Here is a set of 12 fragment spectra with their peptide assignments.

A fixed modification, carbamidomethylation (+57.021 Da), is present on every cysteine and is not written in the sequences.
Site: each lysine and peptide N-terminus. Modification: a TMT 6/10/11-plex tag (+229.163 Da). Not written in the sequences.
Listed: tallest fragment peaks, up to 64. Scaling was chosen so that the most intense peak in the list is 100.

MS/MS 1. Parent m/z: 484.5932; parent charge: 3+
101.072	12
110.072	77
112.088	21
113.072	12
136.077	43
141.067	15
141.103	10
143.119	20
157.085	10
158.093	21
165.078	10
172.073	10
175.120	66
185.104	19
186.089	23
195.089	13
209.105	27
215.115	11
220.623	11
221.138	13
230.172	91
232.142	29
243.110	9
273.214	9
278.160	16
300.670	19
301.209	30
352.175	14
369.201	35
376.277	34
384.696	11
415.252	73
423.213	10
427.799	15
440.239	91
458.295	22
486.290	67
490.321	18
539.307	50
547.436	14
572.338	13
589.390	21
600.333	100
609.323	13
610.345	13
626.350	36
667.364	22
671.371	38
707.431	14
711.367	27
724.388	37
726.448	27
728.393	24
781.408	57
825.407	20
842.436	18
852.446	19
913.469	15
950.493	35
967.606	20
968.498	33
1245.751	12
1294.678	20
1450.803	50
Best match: ANANAGGGAVAHGR [99%]
Error: -1.0 ppm; Explained intensity: 69%; Cleavages seen: 13 of 13; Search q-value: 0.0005; Protein's organism: Cupriavidus necator
Fragment ions: 175.120 is y1 +R, 232.142 is y2 +G, 369.201 is y3 +H, 185.104 is y3 2+, 440.239 is y4 +A, 220.623 is y4 2+, 539.307 is y5 +V, 610.345 is y6 +A, 667.364 is y7 +G, 724.388 is y8 +G, 781.408 is y9 +G, 852.446 is y10 +A, 301.209 is b1 +A, 415.252 is b2 +N, 486.290 is b3 +A, 600.333 is b4 +N, 671.371 is b5 +A, 728.393 is b6 +G, 842.436 is b8 +GG, 913.469 is b9 +A, 158.093 is y1-NH3, 215.115 is y2-NH3, 352.175 is y3-NH3, 423.213 is y4-NH3, 711.367 is b6-NH3, 825.407 is b8-NH3, 273.214 is a1, 458.295 is a3, 572.338 is a4, 172.073 is GGG internal, 186.089 is NA internal, 195.089 is HG internal, 209.105 is AH internal, 243.110 is NAG internal, 110.072 is Imm-H, 112.088 is Imm-R-NH3, 230.172 is intact tag

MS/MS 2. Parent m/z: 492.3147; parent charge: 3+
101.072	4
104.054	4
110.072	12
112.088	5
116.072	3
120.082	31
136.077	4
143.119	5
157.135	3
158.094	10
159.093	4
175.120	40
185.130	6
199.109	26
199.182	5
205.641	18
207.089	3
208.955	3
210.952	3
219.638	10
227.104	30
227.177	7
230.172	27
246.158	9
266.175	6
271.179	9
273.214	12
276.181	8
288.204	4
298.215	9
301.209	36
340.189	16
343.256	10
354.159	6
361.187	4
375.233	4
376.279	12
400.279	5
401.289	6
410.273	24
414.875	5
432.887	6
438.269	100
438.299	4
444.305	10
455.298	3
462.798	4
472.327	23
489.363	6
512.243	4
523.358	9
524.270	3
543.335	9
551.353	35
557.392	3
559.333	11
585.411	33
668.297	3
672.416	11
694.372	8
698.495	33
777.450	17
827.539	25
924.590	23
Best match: AHLPELLALLR [99%]
Error: -0.8 ppm; Explained intensity: 73%; Cleavages seen: 10 of 10; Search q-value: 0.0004; Protein's organism: Cupriavidus necator
Fragment ions: 175.120 is y1 +R, 288.204 is y2 +L, 401.289 is y3 +L, 472.327 is y4 +A, 585.411 is y5 +L, 698.495 is y6 +L, 827.539 is y7 +E, 924.590 is y8 +P, 462.798 is y8 2+, 301.209 is b1 +A, 438.269 is b2 +H, 219.638 is b2 2+, 551.353 is b3 +L, 276.181 is b3 2+, 777.450 is b5 +PE, 158.094 is y1-NH3, 271.179 is y2-NH3, 455.298 is y4-NH3, 273.214 is a1, 410.273 is a2, 523.358 is a3, 157.135 is LA-CO internal, 185.130 is LA internal, 199.109 is PE-CO internal, 199.182 is LL-CO internal, 227.104 is PE internal, 227.177 is LL internal, 298.215 is LLA internal, 340.189 is LPE internal, 110.072 is Imm-H, 112.088 is Imm-R-NH3, 230.172 is intact tag

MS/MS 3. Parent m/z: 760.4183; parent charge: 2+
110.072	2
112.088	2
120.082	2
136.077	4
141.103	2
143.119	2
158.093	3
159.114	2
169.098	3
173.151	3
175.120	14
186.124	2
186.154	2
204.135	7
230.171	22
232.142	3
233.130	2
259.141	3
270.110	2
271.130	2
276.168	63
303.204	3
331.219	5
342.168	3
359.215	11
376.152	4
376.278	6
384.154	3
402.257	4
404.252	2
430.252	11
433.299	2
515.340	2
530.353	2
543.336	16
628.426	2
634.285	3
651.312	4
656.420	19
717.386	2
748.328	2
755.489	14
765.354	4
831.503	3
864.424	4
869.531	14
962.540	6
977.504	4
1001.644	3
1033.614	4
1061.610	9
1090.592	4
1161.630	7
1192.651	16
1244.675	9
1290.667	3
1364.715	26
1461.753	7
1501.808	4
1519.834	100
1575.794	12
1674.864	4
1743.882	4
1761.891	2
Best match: EALLVNPYDTR [99%]
Error: -1.6 ppm; Explained intensity: 69%; Cleavages seen: 8 of 10; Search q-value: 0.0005; Protein's organism: Cupriavidus necator
Fragment ions: 175.120 is y1 +R, 276.168 is y2 +T, 651.312 is y5 +PYD, 765.354 is y6 +N, 864.424 is y7 +V, 977.504 is y8 +L, 1090.592 is y9 +L, 1161.630 is y10 +A, 359.215 is b1 +E, 430.252 is b2 +A, 543.336 is b3 +L, 656.420 is b4 +L, 755.489 is b5 +V, 869.531 is b6 +N, 1244.675 is b9 +PYD, 158.093 is y1-NH3, 259.141 is y2-NH3, 634.285 is y5-NH3, 748.328 is y6-NH3, 331.219 is a1, 402.257 is a2, 515.340 is a3, 628.426 is a4, 1519.834 is prec, 376.152 is PYD internal, 112.088 is Imm-R-NH3, 136.077 is Imm-Y, 230.171 is intact tag

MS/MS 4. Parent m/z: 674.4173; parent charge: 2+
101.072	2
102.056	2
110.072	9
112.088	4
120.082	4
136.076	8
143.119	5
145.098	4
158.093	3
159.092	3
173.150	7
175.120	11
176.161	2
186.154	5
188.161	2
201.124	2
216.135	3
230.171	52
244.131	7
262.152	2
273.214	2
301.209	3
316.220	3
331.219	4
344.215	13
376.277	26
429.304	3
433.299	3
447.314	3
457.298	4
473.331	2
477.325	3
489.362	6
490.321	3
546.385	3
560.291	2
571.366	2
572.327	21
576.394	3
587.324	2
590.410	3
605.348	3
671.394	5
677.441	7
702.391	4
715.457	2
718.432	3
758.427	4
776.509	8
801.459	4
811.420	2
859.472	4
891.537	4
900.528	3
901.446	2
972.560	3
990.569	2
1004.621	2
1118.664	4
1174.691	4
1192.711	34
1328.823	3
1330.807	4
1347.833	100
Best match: NLDVSTLK [99%]
Error: +1.9 ppm; Explained intensity: 58%; Cleavages seen: 7 of 7; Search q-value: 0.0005; Protein's organism: Cupriavidus necator
Fragment ions: 376.277 is y1 +K, 489.362 is y2 +L, 590.410 is y3 +T, 677.441 is y4 +S, 776.509 is y5 +V, 891.537 is y6 +D, 1004.621 is y7 +L, 344.215 is b1 +N, 457.298 is b2 +L, 572.327 is b3 +D, 671.394 is b4 +V, 758.427 is b5 +S, 859.472 is b6 +T, 972.560 is b7 +L, 316.220 is a1, 429.304 is a2, 1347.833 is prec, 230.171 is intact tag

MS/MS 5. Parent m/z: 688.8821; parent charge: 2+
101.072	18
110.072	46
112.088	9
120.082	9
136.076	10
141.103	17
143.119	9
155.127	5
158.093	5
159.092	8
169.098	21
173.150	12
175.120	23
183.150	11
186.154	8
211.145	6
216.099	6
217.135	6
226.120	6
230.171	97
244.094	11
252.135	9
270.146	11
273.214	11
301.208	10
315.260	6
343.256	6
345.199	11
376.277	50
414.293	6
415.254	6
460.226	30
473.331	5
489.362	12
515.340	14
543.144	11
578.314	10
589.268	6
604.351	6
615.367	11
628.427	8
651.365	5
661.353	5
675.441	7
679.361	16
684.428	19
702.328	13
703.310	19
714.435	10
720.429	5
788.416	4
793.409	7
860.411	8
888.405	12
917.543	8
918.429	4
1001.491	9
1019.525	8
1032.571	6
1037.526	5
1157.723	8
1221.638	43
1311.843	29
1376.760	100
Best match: DDQNWLK [98%]
Error: -0.4 ppm; Explained intensity: 42%; Cleavages seen: 5 of 6; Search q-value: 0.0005; Protein's organism: Cupriavidus necator
Fragment ions: 376.277 is y1 +K, 489.362 is y2 +L, 675.441 is y3 +W, 917.543 is y5 +QN, 1032.571 is y6 +D, 345.199 is b1 +D, 460.226 is b2 +D, 702.328 is b4 +QN, 888.405 is b5 +W, 1001.491 is b6 +L, 860.411 is a5, 1376.760 is prec, 101.072 is Imm-Q, 159.092 is Imm-W, 230.171 is intact tag

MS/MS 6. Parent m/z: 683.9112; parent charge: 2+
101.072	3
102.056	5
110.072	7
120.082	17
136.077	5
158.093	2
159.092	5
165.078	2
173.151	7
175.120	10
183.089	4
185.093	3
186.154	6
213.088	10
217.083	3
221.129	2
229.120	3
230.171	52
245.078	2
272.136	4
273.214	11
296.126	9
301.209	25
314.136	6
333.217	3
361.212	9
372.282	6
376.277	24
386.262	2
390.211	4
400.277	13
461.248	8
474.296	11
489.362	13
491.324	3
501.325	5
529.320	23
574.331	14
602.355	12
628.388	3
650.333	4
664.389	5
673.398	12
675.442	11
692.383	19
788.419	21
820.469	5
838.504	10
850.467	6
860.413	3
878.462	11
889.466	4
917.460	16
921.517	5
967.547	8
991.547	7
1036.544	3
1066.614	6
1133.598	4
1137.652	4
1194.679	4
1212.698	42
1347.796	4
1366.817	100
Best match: AVEYWLK [99%]
Error: +1.2 ppm; Explained intensity: 55%; Cleavages seen: 6 of 6; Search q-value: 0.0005; Protein's organism: Cupriavidus necator
Fragment ions: 376.277 is y1 +K, 489.362 is y2 +L, 675.442 is y3 +W, 838.504 is y4 +Y, 967.547 is y5 +E, 1066.614 is y6 +V, 301.209 is b1 +A, 400.277 is b2 +V, 529.320 is b3 +E, 692.383 is b4 +Y, 878.462 is b5 +W, 991.547 is b6 +L, 273.214 is a1, 372.282 is a2, 501.325 is a3, 664.389 is a4, 850.467 is a5, 1366.817 is prec, 102.056 is Imm-E, 136.077 is Imm-Y, 159.092 is Imm-W, 230.171 is intact tag

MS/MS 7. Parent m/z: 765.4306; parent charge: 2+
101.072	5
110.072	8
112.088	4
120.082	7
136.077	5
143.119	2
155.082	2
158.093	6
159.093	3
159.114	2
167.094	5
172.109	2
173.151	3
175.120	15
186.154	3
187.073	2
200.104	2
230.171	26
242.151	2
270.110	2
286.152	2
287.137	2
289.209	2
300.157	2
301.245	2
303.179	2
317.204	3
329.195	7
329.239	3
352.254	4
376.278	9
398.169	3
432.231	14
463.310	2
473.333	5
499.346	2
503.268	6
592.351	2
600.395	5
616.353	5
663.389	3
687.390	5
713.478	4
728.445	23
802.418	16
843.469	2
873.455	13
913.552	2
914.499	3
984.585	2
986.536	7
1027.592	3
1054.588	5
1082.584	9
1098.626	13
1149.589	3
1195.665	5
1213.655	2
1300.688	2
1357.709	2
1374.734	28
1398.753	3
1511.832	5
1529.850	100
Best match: SDALADALLQAGR [99%]
Error: +3.6 ppm; Explained intensity: 62%; Cleavages seen: 10 of 12; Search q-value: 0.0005; Protein's organism: Cupriavidus necator
Fragment ions: 175.120 is y1 +R, 303.179 is y3 +AG, 728.445 is y7, 843.469 is y8 +D, 914.499 is y9 +A, 1027.592 is y10 +L, 1098.626 is y11 +A, 1213.655 is y12 +D, 317.204 is b1 +S, 432.231 is b2 +D, 503.268 is b3 +A, 616.353 is b4 +L, 687.390 is b5 +A, 802.418 is b6 +D, 873.455 is b7 +A, 986.536 is b8 +L, 158.093 is y1-NH3, 286.152 is y3-NH3, 289.209 is a1, 1529.850 is prec, 300.157 is DAL internal, 101.072 is Imm-Q, 112.088 is Imm-R-NH3, 230.171 is intact tag

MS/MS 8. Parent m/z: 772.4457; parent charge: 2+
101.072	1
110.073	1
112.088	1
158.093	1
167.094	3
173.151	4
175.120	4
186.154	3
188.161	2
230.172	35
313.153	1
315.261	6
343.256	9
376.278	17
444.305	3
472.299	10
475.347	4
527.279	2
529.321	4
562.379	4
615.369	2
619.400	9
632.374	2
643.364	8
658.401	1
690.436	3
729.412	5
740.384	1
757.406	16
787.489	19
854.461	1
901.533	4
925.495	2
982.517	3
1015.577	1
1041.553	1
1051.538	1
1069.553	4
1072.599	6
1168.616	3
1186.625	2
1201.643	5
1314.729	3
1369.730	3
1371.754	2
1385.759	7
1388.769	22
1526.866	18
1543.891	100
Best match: LEGNNPAGSVK [99%]
Error: -0.2 ppm; Explained intensity: 78%; Cleavages seen: 10 of 10; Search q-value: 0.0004; Protein's organism: Cupriavidus necator
Fragment ions: 376.278 is y1 +K, 475.347 is y2 +V, 562.379 is y3 +S, 619.400 is y4 +G, 690.436 is y5 +A, 787.489 is y6 +P, 901.533 is y7 +N, 1015.577 is y8 +N, 1072.599 is y9 +G, 1201.643 is y10 +E, 343.256 is b1 +L, 472.299 is b2 +E, 529.321 is b3 +G, 643.364 is b4 +N, 757.406 is b5 +N, 854.461 is b6 +P, 925.495 is b7 +A, 982.517 is b8 +G, 1069.553 is b9 +S, 1168.616 is b10 +V, 740.384 is b5-NH3, 1051.538 is b9-H2O, 315.261 is a1, 444.305 is a2, 615.369 is a4, 729.412 is a5, 1041.553 is a9, 1543.891 is prec, 313.153 is PAGS internal, 230.172 is intact tag

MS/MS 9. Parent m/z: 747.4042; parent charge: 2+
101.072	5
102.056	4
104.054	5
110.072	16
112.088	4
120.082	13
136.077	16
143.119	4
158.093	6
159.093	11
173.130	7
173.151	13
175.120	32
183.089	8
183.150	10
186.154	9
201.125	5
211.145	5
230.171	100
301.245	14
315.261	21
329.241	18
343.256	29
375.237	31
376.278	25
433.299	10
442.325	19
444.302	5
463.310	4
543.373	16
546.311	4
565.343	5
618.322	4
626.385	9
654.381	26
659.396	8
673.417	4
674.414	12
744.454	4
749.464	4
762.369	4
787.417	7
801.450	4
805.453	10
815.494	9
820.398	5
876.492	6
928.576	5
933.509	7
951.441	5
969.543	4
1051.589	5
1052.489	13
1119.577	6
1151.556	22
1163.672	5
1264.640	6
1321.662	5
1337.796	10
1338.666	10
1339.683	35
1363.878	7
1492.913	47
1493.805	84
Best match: IVTMMAGADSIR [99%]
Error: -0.4 ppm; Explained intensity: 51%; Cleavages seen: 9 of 11; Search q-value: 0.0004; Protein's organism: Cupriavidus necator
Fragment ions: 175.120 is y1 +R, 375.237 is y3 +SI, 618.322 is y6 +GAD, 820.398 is y8 +MA, 951.441 is y9 +M, 1052.489 is y10 +T, 1151.556 is y11 +V, 343.256 is b1 +I, 442.325 is b2 +V, 543.373 is b3 +T, 674.414 is b4 +M, 805.453 is b5 +M, 876.492 is b6 +A, 933.509 is b7 +G, 1119.577 is b9 +AD, 158.093 is y1-NH3, 315.261 is a1, 1493.805 is prec, 104.054 is Imm-M, 112.088 is Imm-R-NH3, 230.171 is intact tag

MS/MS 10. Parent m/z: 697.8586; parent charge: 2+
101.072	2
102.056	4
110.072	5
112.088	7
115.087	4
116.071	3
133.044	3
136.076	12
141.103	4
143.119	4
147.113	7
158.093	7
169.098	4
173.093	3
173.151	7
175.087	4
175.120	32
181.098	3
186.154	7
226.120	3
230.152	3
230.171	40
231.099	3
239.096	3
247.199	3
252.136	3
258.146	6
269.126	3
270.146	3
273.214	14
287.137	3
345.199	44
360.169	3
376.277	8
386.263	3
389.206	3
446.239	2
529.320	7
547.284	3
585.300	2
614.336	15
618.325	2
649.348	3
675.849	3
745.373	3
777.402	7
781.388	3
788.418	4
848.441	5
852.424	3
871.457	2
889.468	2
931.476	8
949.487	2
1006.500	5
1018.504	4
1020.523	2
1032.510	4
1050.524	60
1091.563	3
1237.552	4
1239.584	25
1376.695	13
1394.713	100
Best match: DPTAYATAAER [99%]
Error: -1.0 ppm; Explained intensity: 66%; Cleavages seen: 9 of 10; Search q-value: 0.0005; Protein's organism: Cupriavidus necator
Fragment ions: 175.120 is y1 +R, 446.239 is y4 +AAE, 547.284 is y5 +T, 618.325 is y6 +A, 781.388 is y7 +Y, 852.424 is y8 +A, 1050.524 is y10 +PT, 345.199 is b1 +D, 614.336 is b4 +PTA, 777.402 is b5 +Y, 848.441 is b6 +A, 949.487 is b7 +T, 1020.523 is b8 +A, 1091.563 is b9 +A, 158.093 is y1-NH3, 287.137 is y2-NH3, 1032.510 is y10-H2O, 931.476 is b7-H2O, 1394.713 is prec, 252.136 is PTA-H2O internal, 270.146 is PTA internal, 102.056 is Imm-E, 112.088 is Imm-R-NH3, 136.076 is Imm-Y, 230.171 is intact tag

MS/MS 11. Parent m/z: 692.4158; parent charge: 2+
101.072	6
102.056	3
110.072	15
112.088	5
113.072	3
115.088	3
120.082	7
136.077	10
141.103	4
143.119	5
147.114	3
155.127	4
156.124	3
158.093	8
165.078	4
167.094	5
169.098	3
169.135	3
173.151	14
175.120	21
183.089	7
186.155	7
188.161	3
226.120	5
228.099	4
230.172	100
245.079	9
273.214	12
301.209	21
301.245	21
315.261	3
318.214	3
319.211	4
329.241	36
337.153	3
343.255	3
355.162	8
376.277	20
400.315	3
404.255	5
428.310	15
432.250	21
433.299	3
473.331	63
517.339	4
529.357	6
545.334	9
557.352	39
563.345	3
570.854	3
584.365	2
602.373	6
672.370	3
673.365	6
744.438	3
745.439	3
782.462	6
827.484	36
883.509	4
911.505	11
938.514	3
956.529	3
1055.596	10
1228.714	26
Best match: VVEPQEPK [99%]
Error: -0.3 ppm; Explained intensity: 59%; Cleavages seen: 6 of 7; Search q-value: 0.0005; Protein's organism: Cupriavidus necator
Fragment ions: 376.277 is y1 +K, 473.331 is y2 +P, 602.373 is y3 +E, 827.484 is y5 +PQ, 956.529 is y6 +E, 1055.596 is y7 +V, 329.241 is b1 +V, 428.310 is b2 +V, 557.352 is b3 +E, 782.462 is b5 +PQ, 911.505 is b6 +E, 584.365 is y3-H2O, 938.514 is y6-H2O, 301.245 is a1, 400.315 is a2, 529.357 is a3, 883.509 is a6, 226.120 is PQ internal, 337.153 is EPQ-H2O internal, 355.162 is EPQ internal, 101.072 is Imm-Q, 102.056 is Imm-E, 230.172 is intact tag

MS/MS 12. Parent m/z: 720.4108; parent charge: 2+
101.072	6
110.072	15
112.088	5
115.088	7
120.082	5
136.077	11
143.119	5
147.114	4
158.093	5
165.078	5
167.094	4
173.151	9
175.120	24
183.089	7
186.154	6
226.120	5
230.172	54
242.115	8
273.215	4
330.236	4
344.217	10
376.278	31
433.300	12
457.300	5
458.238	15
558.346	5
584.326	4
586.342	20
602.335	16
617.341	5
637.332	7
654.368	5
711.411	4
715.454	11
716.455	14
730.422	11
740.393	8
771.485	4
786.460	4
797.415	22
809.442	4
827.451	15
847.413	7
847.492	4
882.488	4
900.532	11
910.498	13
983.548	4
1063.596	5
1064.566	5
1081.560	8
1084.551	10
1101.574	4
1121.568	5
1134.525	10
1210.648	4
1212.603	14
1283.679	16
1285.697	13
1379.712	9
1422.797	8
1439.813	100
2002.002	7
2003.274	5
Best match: NLTVEYDK [90%]
Error: -0.2 ppm; Explained intensity: 36%; Cleavages seen: 5 of 7; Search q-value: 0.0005; Protein's organism: Cupriavidus necator
Fragment ions: 376.278 is y1 +K, 654.368 is y3 +YD, 882.488 is y5 +VE, 983.548 is y6 +T, 344.217 is b1 +N, 457.300 is b2 +L, 558.346 is b3 +T, 786.460 is b5 +VE, 1064.566 is b7 +YD, 637.332 is y3-NH3, 711.411 is prec-H2O 2+, 1439.813 is prec, 136.077 is Imm-Y, 230.172 is intact tag

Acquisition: The sample material stems from Cupriavidus necator H16. The protease used was trypsin. Measured on Q Exactive. Note that fragments of known charge are reported as if singly charged.